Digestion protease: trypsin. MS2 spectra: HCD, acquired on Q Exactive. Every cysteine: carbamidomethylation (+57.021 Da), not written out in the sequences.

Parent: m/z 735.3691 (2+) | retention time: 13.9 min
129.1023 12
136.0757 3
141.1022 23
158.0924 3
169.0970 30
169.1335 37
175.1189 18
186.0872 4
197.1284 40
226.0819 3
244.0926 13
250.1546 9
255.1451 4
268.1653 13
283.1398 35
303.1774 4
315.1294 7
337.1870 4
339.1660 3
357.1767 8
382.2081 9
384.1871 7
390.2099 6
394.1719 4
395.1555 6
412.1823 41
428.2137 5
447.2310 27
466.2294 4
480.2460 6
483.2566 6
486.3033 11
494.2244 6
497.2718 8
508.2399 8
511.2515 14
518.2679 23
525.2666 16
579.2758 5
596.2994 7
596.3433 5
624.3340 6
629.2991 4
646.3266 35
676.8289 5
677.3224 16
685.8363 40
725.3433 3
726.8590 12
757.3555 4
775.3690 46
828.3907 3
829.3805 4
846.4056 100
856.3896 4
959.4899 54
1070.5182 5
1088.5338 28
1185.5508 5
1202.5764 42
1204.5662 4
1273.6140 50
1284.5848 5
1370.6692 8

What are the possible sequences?
1) VPANELAEQAGSQR	99%

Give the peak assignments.
internal PA-CO = 141.1022; y1-NH3 = 158.0924; internal PA = 169.0970; a2 = 169.1335; y1 = 175.1189; internal AN = 186.0872; b2 = 197.1284; internal NE-H2O = 226.0819; internal NE = 244.0926; b3-H2O = 250.1546; b3 = 268.1653; internal PAN = 283.1398; y2 = 303.1774; internal ANE = 315.1294; internal NEL-H2O = 339.1660; internal NEL = 357.1767; b4 = 382.2081; y3 = 390.2099; internal PANE = 412.1823; internal ANEL = 428.2137; y4 = 447.2310; y9^2+ = 480.2460; a5 = 483.2566; b5-NH3 = 494.2244; b5 = 511.2515; y5 = 518.2679; internal PANEL = 525.2666; internal PANELA = 596.2994; a6 = 596.3433; b6 = 624.3340; y6-NH3 = 629.2991; y6 = 646.3266; y13-H2O^2+ = 676.8289; y13-NH3^2+ = 677.3224; y13^2+ = 685.8363; prec-NH3^2+ = 726.8590; y7-H2O = 757.3555; y7 = 775.3690; y8-H2O = 828.3907; y8-NH3 = 829.3805; y8 = 846.4056; y9 = 959.4899; y10-H2O = 1070.5182; y10 = 1088.5338; y11-NH3 = 1185.5508; y11 = 1202.5764; y12 = 1273.6140; y13 = 1370.6692

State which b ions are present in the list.
b2, b3, b4, b5 and b6.

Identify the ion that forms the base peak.
m/z 846.4056 is identified as y8, representing the last 8 residues (AEQAGSQR), charge 1+.